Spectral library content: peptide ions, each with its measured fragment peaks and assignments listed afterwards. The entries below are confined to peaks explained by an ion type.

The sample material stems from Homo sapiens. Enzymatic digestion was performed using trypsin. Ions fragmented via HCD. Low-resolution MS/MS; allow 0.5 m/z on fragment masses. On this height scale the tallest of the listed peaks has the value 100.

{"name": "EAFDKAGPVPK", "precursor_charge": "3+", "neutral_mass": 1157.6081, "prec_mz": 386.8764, "m_z": [120.23, 129.11, 147.05, 173.06, 201.17, 220.77, 226.10, 244.16, 325.22, 343.16, 348.85, 406.41, 440.28, 497.31, 515.44, 568.33, 569.35, 701.39], "rel": [32, 71, 25, 15, 12, 15, 39, 100, 11, 13, 16, 22, 9, 20, 9, 26, 11, 8], "ann": ["immonium F", "y(1)-H2O+", "y(1)+", "a(2)+", "b(2)+", "y(4)++", "y(2)-H2O+", "y(2)+", "y(3)-H2O+", "y(3)+", "y(7)++", "y(8)++", "y(4)+", "y(5)+", "y(10)++", "y(6)+", "y(6)+ iso1", "b(7)-H2O+"]}
Estimated probability: 99%